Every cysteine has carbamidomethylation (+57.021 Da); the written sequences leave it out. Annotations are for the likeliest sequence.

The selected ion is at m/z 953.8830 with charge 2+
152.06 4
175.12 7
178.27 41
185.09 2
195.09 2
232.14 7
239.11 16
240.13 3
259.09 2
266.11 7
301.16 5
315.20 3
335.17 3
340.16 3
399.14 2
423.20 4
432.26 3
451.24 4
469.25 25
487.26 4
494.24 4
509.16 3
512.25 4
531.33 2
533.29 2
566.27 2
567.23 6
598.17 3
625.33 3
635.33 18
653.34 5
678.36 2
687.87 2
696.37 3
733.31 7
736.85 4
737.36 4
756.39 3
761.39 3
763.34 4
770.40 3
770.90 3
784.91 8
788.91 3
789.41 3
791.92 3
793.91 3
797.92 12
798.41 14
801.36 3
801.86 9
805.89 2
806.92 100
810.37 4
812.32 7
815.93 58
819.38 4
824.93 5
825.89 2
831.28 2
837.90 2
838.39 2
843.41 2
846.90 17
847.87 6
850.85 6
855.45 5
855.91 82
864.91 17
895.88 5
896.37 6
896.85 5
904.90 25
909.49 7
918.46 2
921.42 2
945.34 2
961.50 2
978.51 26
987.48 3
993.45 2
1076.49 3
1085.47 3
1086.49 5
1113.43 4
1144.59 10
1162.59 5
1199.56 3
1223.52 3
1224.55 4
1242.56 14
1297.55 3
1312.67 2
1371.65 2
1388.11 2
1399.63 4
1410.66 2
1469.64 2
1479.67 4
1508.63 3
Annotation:
- 175.12: y1
- 232.14: y2
- 239.11: b2
- 301.16: y3-H3PO4
- 340.16: b3
- 399.14: y3
- 423.20: b4-H2O
- 469.25: y5-H3PO4
- 494.24: b5-H2O
- 512.25: b5
- 567.23: y5
- 625.33: b6
- 678.36: b7-H2O
- 696.37: b7
- 733.31: y7-H3PO4
- 831.28: y7
- 904.90: precursor-H3PO4^2
- 909.49: b9
- 978.51: b10-H3PO4
- 1076.49: b10
- 1113.43: y10-H3PO4
- 1242.56: b12-H3PO4
- 1297.55: y12-H3PO4
- 1410.66: b14-H3PO4
- 1469.64: y14-H3PO4
- 1508.63: b14
Best candidate: THTTALAGRS[+79.9663]PS[+79.9663]PAS[+79.9663]GR
Probability: 0.99
Next best: -
Chemical formula: C68H118N25O33P3
Calculated monoisotopic mass: 1905.7537 Da
Mass error: -1.2 ppm
Neutral mass: 1905.751 Da

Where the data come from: Species listed for the study: Saccharomyces cerevisiae and Homo sapiens. Experimental condition: extract: phosphopeptides (Fe(III)-IMAC enrichment). MS/MS acquired on Orbitrap Fusion Lumos.